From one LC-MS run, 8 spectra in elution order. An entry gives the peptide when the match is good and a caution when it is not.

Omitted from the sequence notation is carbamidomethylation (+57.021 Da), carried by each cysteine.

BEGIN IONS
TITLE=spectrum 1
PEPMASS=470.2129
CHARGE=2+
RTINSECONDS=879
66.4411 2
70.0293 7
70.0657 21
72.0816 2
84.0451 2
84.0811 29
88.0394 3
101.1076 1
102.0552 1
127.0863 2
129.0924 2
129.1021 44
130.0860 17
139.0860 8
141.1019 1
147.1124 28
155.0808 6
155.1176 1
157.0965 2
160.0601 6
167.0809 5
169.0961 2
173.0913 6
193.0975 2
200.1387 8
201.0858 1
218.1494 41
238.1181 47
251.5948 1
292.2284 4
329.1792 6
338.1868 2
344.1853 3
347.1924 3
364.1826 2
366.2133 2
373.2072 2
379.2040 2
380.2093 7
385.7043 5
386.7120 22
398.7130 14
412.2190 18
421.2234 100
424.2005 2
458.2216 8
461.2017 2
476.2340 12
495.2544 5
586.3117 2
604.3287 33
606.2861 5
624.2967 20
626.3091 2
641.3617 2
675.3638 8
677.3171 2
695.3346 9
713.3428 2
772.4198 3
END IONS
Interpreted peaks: y1 +K = 147.1124, y2 +A = 218.1494, y3 +E = 347.1924, y4 +E = 476.2340, y5 +K = 604.3287, y6 +A = 675.3638, y6++ = 338.1868, y7 +P = 772.4198, y7++ = 386.7120, y1-H2O = 129.1021, y1-NH3 = 130.0860, y2-H2O = 200.1387, y3-H2O = 329.1792, y4-H2O = 458.2216, b2-H3PO4 = 167.0809, b3-H3PO4 = 238.1181, b4-H3PO4 = 366.2133, b5-H3PO4 = 495.2544, b6-H3PO4 = 624.2967, b7-H3PO4 = 695.3346, prec-H3PO4++ = 421.2234, prec-H2O++ = 461.2017, internal PA-CO = 141.1019, internal PA = 169.0961, internal EA-CO = 173.0913, internal EA = 201.0858, internal PAKEEA = 626.3091, imm P = 70.0657, imm E-H2O = 84.0451, imm K-NH3 = 84.0811, imm K = 101.1076, imm E = 102.0552
Candidate: S(+79.97)PAKEEAK [99%]
Theoretical neutral mass: 938.4110 Da; Share of listed intensity explained: 81%; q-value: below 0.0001

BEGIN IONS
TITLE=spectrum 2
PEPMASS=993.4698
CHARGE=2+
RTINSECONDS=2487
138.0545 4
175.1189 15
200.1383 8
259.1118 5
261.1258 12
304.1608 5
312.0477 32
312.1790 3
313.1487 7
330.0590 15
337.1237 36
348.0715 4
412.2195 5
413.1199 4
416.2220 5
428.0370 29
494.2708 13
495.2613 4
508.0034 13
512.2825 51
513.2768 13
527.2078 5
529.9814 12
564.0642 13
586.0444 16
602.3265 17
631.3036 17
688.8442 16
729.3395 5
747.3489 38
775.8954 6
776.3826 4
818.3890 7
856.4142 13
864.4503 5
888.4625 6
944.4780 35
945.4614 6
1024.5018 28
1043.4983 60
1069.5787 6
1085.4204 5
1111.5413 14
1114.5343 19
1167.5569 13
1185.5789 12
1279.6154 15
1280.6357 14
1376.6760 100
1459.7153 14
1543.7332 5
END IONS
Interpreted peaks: y1 +R = 175.1189, y2 +E = 304.1608, y5 +PTE = 631.3036, y7 +PQ = 856.4142, y9 +PA = 1024.5018, y10 +S = 1111.5413, y12 +PA = 1279.6154, y13 +P = 1376.6760, y13++ = 688.8442, b2 +AK = 200.1383, y14-H3PO4 = 1459.7153, b4-NH3 = 412.2195, b5-H3PO4 = 512.2825, b9-H3PO4 = 864.4503, prec-H3PO4++ = 944.4780
Candidate: AKTQT(+79.97)PPASPAPQPTEER [95%] / AKT(+79.97)QTPPASPAPQPTEER [5%]
Theoretical neutral mass: 1984.9255 Da; Share of listed intensity explained: 42%

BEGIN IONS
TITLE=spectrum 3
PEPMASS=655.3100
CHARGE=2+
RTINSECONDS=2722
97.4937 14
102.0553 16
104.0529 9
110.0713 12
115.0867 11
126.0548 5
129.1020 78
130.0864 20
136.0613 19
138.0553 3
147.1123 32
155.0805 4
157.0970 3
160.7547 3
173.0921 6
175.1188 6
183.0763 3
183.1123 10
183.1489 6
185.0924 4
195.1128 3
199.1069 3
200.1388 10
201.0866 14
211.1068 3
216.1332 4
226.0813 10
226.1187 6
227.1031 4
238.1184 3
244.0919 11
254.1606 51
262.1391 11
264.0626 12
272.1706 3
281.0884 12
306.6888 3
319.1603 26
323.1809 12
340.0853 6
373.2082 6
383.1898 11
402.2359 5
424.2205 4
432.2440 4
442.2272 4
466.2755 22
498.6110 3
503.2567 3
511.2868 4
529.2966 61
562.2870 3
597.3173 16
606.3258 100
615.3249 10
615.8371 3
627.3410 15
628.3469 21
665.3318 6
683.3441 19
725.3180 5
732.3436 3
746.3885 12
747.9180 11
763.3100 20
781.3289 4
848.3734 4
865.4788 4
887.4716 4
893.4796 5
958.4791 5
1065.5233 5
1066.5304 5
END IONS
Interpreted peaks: y1 +K = 147.1123, y2 +D = 262.1391, y3 +G = 319.1603, y4 +L = 432.2440, y5 +P = 529.2966, b2 +RP = 254.1606, b7 = 781.3289, y1-H2O = 129.1020, y1-NH3 = 130.0864, y5-H2O = 511.2868, y10-H3PO4 = 958.4791, b3-H3PO4 = 323.1809, b7-H3PO4 = 683.3441, b7-H2O = 763.3100, b9-H3PO4 = 893.4796, b11-H3PO4 = 1065.5233, prec-H3PO4++ = 606.3258, internal PLGD = 383.1898, b11-H3PO4 iso1 = 1066.5304
Candidate: RPS(+79.97)SSSVPLGDK [45%] / RPSSS(+79.97)SVPLGDK [25%] / RPSS(+79.97)SSVPLGDK [20%] / RPSSSS(+79.97)VPLGDK [5%]

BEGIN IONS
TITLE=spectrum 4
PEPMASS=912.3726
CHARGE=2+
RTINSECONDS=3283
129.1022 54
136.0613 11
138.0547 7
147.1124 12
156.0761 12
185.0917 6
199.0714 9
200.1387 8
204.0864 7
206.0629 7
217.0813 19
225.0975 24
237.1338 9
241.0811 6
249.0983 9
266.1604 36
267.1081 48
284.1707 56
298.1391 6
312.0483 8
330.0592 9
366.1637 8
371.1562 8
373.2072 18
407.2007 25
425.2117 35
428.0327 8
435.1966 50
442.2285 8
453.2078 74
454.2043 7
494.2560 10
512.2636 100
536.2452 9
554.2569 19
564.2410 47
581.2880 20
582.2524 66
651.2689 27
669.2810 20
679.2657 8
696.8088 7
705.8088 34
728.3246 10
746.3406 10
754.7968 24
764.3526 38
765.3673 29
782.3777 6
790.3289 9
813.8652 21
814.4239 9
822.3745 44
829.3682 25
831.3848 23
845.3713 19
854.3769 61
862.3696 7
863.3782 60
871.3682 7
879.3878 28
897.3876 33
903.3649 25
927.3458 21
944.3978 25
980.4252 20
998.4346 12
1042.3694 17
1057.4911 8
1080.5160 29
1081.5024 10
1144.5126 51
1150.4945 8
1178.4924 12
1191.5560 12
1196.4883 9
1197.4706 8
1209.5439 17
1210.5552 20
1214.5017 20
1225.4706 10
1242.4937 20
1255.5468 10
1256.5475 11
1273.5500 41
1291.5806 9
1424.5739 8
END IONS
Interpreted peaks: y1 +K = 147.1124, y2 +H = 284.1707, y4 +PM = 512.2636, y5 +S(+79.97) = 679.2657, y7 +TM(+15.99) = 927.3458, y8 +D = 1042.3694, y10 +SI = 1242.4937, y12++ +HE = 754.7968, b2 +ES = 217.0813, b4 +VH = 453.2078, b5 +E = 582.2524, b6 +S = 669.2810, b8 +ID = 897.3876, b9 +T = 998.4346, y1-H2O = 129.1022, y2-H2O = 266.1604, y4-H2O = 494.2560, y5-H3PO4 = 581.2880, y6-H3PO4 = 728.3246, y7-H3PO4 = 829.3682, y8-H3PO4 = 944.3978, y10-H3PO4 = 1144.5126, y10-CH4SO = 1178.4924, y11-H3PO4 = 1273.5500, y12-H3PO4++ = 705.8088, b2-H2O = 199.0714, b3-H2O = 298.1391, b4-H2O = 435.1966, b5-H2O = 564.2410, b6-H2O = 651.2689, b7-H2O = 764.3526, b8-H2O = 879.3878, b9-H2O = 980.4252, b11-H3PO4 = 1214.5017, b14-H3PO4++ = 790.3289, a4 = 425.2117, a5 = 554.2569, prec-H3PO4++ = 863.3782, prec-H2O++ = 903.3649, internal VH = 237.1338, internal HE-H2O = 249.0983, internal HE = 267.1081
Candidate: ESVHESIDTM(+15.99)S(+79.97)PMHK [99%]
Theoretical neutral mass: 1822.7267 Da; Share of listed intensity explained: 67%; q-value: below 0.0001

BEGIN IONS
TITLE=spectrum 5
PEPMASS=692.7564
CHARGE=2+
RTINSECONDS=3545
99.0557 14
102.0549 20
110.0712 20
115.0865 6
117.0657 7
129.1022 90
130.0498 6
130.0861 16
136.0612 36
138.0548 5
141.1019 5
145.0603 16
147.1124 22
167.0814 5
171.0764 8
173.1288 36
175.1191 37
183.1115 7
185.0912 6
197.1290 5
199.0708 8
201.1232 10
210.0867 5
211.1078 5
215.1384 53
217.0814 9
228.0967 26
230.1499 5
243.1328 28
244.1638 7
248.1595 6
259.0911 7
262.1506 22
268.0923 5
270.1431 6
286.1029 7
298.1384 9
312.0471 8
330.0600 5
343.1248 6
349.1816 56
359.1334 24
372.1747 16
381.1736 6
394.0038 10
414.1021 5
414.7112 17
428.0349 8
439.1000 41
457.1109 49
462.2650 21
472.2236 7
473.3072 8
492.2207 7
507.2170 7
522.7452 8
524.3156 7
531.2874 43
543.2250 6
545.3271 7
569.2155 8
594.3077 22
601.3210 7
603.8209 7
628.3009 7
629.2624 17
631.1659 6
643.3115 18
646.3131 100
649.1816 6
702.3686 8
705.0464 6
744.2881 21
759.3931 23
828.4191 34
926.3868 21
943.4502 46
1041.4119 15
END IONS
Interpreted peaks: y1 +R = 175.1191, y2 +S = 262.1506, y3 +S = 349.1816, y4 +L = 462.2650, y5 +S(+79.97) = 629.2624, y6 +D = 744.2881, b2 +GS = 145.0603, y5-H3PO4 = 531.2874, y6-H3PO4 = 646.3131, y7-H3PO4 = 759.3931, y8-H3PO4 = 926.3868, y9-H3PO4 = 1041.4119, b3-H2O = 228.0967, b4-H2O = 343.1248, a2 = 117.0657
Candidate: GSTDS(+79.97)LDS(+79.97)LSSR [95%]
Theoretical neutral mass: 1383.4956 Da; Share of listed intensity explained: 32%

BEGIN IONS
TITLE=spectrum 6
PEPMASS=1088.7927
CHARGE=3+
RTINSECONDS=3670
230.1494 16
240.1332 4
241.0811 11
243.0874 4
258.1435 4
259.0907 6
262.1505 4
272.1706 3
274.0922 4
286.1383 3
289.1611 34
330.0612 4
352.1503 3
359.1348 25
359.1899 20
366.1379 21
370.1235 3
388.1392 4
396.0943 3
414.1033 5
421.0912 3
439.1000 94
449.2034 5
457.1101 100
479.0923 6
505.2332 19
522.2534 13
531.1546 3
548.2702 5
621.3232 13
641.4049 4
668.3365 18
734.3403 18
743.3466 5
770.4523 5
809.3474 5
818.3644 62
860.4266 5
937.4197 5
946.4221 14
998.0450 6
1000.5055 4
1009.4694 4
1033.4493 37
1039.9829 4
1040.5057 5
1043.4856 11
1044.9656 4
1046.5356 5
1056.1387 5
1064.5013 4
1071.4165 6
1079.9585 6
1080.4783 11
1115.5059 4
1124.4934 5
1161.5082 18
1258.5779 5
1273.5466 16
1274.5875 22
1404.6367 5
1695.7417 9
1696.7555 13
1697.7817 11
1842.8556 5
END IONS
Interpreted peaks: y3 +GGR = 289.1611, y5 +TD = 505.2332, y8 +PTD = 818.3644, y9 +Q = 946.4221, y10 +S = 1033.4493, y11 +Q = 1161.5082, y12 +L = 1274.5875, b2 +TK = 230.1494, b3 +E = 359.1899, b4 +Y = 522.2534, b5 +V = 621.3232, b8 +SND = 937.4197, y7-H2O++ = 352.1503, y20-H3PO4++ = 1079.9585, y21-H3PO4++ = 1115.5059, y24-H3PO4++ = 1273.5466, prec-H3PO4+++ = 1056.1387
Candidate: TKEYVSNDAAQS(+79.97)DDEEKLQSQPTDTDGGR [85%] / TKEYVS(+79.97)NDAAQSDDEEKLQSQPTDTDGGR [5%]
Theoretical neutral mass: 3263.3739 Da; Share of listed intensity explained: 38%

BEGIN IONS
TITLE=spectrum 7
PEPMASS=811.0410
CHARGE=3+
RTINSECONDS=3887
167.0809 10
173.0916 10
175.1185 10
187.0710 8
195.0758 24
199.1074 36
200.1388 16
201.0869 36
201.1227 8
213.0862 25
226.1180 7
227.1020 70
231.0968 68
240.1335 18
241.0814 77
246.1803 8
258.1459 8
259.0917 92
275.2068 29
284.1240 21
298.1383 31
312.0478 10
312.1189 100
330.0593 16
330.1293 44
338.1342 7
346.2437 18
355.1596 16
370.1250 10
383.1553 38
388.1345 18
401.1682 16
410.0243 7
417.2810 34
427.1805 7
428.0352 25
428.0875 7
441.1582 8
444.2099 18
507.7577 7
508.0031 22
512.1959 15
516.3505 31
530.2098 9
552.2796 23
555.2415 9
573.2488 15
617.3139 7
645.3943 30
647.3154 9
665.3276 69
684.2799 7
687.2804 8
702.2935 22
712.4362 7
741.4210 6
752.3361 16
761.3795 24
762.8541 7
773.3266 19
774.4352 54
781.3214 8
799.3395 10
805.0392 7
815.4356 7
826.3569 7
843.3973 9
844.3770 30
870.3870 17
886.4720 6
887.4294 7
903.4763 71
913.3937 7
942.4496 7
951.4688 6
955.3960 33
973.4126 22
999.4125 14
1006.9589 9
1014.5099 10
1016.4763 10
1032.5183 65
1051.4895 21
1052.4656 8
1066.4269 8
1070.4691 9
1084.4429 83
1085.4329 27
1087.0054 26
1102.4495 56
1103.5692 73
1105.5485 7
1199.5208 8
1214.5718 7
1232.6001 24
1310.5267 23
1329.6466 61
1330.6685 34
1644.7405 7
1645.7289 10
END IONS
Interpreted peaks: y2 +KK = 275.2068, y3 +A = 346.2437, y4 +A = 417.2810, y5 +V = 516.3505, y6 +E = 645.3943, y7 +E = 774.4352, y8 +E = 903.4763, y9 +E = 1032.5183, y10 +A = 1103.5692, y10++ = 552.2796, y11 +E = 1232.6001, y12 +P = 1329.6466, y12++ = 665.3276, y15 +GEE = 1644.7405, y19++ = 1051.4895, y20++ +A = 1087.0054, b2 +EE = 259.0917, b3 +A = 330.1293, b4 +A = 401.1682, b5 +E = 530.2098, b8 +EKG = 844.3770, b9 +E = 973.4126, b10 +E = 1102.4495, b11 +P = 1199.5208, y9-H2O = 1014.5099, y9-H2O++ = 507.7577, y11-H2O = 1214.5718, y17-H2O++ = 942.4496, y18-H2O++ = 1006.9589, b2-H2O = 241.0814, b3-H2O = 312.1189, b4-H2O = 383.1553, b5-H2O = 512.1959, b8-H2O = 826.3569, b9-H2O = 955.3960, b10-H2O = 1084.4429, b10-NH3 = 1085.4329, b12-H2O = 1310.5267, b18-NH3++ = 999.4125, a2 = 231.0968, prec-H2O+++ = 805.0392, internal EA-CO = 173.0916, internal GE = 187.0710, internal EP-CO = 199.1074, internal AK = 200.1388, internal EA = 201.0869, internal EP = 227.1020, internal EK-H2O = 240.1335, internal EK = 258.1459, internal PEA = 298.1383, internal EEE-H2O = 370.1250, internal EEE = 388.1345, internal EPEA = 427.1805, internal EEKG = 444.2099
Candidate: EEAAEEKGEEPEAEEEEVAAKK [99%]
Theoretical neutral mass: 2430.0922 Da; Share of listed intensity explained: 76%; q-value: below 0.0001

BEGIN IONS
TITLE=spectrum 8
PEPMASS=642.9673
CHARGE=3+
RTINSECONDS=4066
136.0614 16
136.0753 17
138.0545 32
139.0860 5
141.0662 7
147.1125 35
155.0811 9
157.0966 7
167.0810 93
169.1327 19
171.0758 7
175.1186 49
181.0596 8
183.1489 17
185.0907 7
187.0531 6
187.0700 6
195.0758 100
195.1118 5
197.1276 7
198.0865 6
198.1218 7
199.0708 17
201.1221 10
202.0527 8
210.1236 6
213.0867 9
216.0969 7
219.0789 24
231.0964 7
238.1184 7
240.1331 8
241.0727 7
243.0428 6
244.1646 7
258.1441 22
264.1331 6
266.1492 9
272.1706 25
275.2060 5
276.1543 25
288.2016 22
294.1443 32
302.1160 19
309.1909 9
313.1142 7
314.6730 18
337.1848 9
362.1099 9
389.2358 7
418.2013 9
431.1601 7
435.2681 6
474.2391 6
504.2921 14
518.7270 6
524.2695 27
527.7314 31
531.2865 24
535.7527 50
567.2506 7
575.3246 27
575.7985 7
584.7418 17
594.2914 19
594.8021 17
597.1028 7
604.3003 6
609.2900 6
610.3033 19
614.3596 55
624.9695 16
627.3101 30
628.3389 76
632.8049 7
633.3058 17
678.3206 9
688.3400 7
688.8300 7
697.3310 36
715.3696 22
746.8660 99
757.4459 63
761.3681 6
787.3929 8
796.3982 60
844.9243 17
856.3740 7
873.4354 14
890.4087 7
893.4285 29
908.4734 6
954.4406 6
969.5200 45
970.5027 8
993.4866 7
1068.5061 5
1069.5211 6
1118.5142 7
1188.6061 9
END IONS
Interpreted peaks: y1 +K = 147.1125, y2 +E = 276.1543, y4 +FT = 524.2695, y8 = 993.4866, y10++ +DR = 632.8049, y11++ +E = 697.3310, y12++ +V = 746.8660, y13++ +V = 796.3982, y14++ +P = 844.9243, y2-H2O = 258.1441, y13-H2O++ = 787.3929, b2-H3PO4 = 141.0662, b3-H3PO4 = 238.1184, b4-H3PO4 = 337.1848, prec-H3PO4+++ = 610.3033
Candidate: AS(+79.97)PVVEDRPEKDFTEK [99%]
Theoretical neutral mass: 1925.8772 Da; Share of listed intensity explained: 21%; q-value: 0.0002

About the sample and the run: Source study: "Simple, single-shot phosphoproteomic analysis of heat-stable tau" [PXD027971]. The study's record names Macaca mulatta and Rattus norvegicus. Experimental condition: material: dorsolateral prefrontal cortex; time: 28.6 years of age; age group: aged; extract: heat-stable fraction, TiO2 phosphopeptide enrichment. Proteins were subjected to digestion with trypsin. For these measurements the instrument was Q Exactive.